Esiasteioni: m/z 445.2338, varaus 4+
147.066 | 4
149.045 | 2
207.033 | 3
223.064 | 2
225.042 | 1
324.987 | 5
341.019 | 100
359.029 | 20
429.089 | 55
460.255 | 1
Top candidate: VSKEM(ox)DRETLIDVAR
P(correct): 60%
Other possibilities: anything else 40%
Peak labels: [(460.255, "y4")]

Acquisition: Sample source (organism): Sus scrofa domesticus. Conditions of this sample: material: spermatozoa. Proteolysis: trypsin. The peptides were measured on TripleTOF 5600.